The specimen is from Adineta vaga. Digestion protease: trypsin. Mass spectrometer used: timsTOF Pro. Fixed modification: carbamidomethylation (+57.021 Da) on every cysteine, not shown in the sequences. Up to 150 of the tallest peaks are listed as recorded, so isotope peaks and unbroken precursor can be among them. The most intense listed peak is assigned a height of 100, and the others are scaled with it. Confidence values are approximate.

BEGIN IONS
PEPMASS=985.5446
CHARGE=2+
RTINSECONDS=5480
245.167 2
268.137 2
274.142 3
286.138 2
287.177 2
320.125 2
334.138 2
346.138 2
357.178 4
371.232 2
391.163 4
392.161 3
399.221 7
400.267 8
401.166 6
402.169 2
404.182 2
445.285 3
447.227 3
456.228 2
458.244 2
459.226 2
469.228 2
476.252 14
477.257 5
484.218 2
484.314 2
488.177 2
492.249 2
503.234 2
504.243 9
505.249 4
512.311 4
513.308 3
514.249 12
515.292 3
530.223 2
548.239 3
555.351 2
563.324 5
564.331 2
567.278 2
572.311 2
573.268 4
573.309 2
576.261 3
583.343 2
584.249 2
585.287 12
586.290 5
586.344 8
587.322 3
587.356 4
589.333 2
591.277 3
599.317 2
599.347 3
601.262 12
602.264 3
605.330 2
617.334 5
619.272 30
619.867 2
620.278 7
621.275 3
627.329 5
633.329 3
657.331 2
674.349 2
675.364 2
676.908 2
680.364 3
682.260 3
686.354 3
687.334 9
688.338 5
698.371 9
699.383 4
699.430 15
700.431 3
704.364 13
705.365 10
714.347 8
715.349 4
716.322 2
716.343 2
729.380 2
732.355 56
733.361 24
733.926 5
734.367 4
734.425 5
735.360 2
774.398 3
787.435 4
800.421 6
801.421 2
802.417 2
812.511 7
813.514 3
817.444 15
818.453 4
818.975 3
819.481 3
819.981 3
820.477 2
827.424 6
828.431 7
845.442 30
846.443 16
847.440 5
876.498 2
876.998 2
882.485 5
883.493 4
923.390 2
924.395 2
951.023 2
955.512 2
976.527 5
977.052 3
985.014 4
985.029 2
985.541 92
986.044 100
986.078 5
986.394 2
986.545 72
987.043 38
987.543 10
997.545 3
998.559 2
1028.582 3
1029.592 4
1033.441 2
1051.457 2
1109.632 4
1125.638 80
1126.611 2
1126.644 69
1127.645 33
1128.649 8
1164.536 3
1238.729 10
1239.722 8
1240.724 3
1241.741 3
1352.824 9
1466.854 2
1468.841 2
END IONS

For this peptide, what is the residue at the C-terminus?
K (lysine).

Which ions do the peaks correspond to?
mz,ion
400.267,y3
586.344,y4
699.430,y5
812.511,y6
1028.582,y8
1125.638,y9
563.324,y9++
1238.729,y10
619.867,y10++
1466.854,y12
733.926,y12++
818.975,y14++
876.498,y15++
334.138,b3
391.163,b4
504.243,b5
619.272,b6
732.355,b7
845.442,b8
601.262,b6-H2O
714.347,b7-H2O
827.424,b8-H2O
476.252,a5
591.277,a6
704.364,a7
817.444,a8
976.527,prec-H2O++
985.541,prec++
286.138,internal DGL
320.125,internal FDG
399.221,internal GLDL
401.166,internal DGLD
402.169,internal DGLD 13C
477.257,a5 13C
505.249,b5 13C
602.264,b6-H2O 13C
620.278,b6 13C
700.431,y5 13C
705.365,a7 13C
715.349,b7-H2O 13C
733.361,b7 13C
734.367,b7 13C2
734.425,y12++ 13C
813.514,y6 13C
818.453,a8 13C
819.481,y14++ 13C
819.981,y14++ 13C2
820.477,y14++ 13C3
846.443,b8 13C
847.440,b8 13C2
876.998,y15++ 13C
986.044,prec++ 13C
986.545,prec++ 13C2
987.043,prec++ 13C3
1126.644,y9 13C
1127.645,y9 13C2
1128.649,y9 13C3
1239.722,y10 13C
1240.724,y10 13C2

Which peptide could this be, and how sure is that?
{"AFDGLDLIPSEILWRPK": "secure, 99%"}

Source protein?
Asparagine synthetase [glutamine-hydrolyzing] (OKA104_LOCUS9667, A0A813PRN0, Adineta steineri), residues 446 to 462; the same sequence is also encoded elsewhere (other genes: 4).

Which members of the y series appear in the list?
y3, y4, y5, y6, y8, y9, y10, y12, y14 and y15.

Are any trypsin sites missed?
Missed cleavages: none.

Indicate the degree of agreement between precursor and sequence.
The calculated m/z is 985.5409, so the error is +3.7 ppm.